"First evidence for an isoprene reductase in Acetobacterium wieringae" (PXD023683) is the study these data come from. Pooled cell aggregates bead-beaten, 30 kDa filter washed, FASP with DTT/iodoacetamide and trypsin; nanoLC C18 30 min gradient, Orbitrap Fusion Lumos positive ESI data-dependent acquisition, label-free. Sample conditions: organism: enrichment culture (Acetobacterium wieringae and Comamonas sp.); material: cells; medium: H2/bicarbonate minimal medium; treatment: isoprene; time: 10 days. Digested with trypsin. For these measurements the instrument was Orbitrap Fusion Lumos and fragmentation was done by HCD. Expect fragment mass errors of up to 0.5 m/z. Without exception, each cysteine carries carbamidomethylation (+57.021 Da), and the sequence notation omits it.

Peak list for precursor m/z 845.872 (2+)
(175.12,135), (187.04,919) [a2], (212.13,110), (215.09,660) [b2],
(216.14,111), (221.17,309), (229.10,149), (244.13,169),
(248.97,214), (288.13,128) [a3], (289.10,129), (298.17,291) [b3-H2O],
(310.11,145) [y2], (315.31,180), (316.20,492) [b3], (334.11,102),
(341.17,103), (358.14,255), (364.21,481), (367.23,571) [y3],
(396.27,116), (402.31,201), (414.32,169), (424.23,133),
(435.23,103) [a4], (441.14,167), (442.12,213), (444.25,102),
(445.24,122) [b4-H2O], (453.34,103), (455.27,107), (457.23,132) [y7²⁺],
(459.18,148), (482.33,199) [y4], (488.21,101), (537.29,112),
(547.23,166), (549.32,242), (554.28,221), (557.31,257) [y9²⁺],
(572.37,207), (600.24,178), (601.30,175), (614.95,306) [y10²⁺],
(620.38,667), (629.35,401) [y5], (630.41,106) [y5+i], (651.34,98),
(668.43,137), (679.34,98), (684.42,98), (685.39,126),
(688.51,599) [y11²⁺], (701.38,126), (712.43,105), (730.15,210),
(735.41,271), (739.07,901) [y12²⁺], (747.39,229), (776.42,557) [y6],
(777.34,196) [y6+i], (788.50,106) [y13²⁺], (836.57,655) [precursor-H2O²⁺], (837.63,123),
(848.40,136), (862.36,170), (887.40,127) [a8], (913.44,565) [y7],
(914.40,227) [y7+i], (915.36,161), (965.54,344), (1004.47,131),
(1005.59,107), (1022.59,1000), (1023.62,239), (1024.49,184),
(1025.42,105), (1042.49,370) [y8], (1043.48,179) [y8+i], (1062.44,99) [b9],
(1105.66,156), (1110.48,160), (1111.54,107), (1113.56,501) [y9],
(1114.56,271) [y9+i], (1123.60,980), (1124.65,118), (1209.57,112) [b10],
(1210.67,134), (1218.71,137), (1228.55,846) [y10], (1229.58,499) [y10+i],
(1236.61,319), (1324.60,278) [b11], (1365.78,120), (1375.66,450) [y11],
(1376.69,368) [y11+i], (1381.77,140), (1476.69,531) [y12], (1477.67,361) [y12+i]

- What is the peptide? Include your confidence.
  DVTFDAEHFFDGYK - very high, 99%

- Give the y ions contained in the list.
  y2, y3, y4, y5, y6, y7, y8, y9, y10, y11, y12 and y13.

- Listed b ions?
  b2, b3, b9, b10 and b11.